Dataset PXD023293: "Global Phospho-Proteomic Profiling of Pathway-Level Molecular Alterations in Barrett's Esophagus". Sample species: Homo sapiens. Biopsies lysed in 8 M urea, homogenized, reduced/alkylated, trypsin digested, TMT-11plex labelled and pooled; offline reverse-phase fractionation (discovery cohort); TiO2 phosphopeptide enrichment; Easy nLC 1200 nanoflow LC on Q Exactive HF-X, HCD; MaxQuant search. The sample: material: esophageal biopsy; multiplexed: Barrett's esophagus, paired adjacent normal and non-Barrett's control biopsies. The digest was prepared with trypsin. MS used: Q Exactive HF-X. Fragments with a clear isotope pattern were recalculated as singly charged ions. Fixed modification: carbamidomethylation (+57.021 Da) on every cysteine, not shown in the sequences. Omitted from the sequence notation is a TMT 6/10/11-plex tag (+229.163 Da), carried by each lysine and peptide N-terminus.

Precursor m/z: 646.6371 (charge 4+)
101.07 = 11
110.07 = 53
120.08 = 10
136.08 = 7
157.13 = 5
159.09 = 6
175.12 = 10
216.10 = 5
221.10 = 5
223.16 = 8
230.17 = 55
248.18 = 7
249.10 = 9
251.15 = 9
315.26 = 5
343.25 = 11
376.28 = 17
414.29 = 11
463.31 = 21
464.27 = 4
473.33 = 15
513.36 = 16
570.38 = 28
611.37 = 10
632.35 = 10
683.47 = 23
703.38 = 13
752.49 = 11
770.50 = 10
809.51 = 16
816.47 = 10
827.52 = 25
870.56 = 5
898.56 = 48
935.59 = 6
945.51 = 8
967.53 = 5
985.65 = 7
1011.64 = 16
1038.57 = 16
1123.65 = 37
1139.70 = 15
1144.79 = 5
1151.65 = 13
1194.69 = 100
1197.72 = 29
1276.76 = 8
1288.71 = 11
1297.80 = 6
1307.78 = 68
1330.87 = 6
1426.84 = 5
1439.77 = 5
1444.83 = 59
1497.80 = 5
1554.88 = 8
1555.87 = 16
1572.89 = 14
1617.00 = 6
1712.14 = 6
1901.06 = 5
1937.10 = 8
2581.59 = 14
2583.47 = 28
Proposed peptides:
1. IAVGISGAIQHLAGMKDSK [99%]
Molecular formula: C106[13C]12H202N27[15N]3O31S | Error: +0.2 ppm | Intensity explained: 72% | Cleavages seen: 16 of 18 | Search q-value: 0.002 | Protein match: Electron transfer flavoprotein subunit alpha, mitochondrial (ETFA, P13804) | Protein positions: 276-294 | Peptide ends: one end was not made by the enzyme | Stretches of unproven order: G14-M15, K16-D17
Peak identities: {"376.28": "y1", "463.31": "y2", "935.59": "y4", "1123.65": "y6", "1194.69": "y7", "1307.78": "y8", "1444.83": "y9", "1572.89": "y10", "1901.06": "y14", "343.25": "b1", "414.29": "b2", "513.36": "b3", "570.38": "b4", "683.47": "b5", "770.50": "b6", "827.52": "b7", "898.56": "b8", "1011.64": "b9", "1139.70": "b10", "1276.76": "b11", "223.16": "y2-18^2", "1426.84": "y9-18", "1554.88": "y10-18", "1555.87": "y10-17", "752.49": "b6-18", "809.51": "b7-18", "816.47": "b15-17^2", "315.26": "a1", "870.56": "a8", "216.10": "SGA internal", "251.15": "HL internal", "101.07": "immonium Q", "110.07": "immonium H", "230.17": "intact tag"}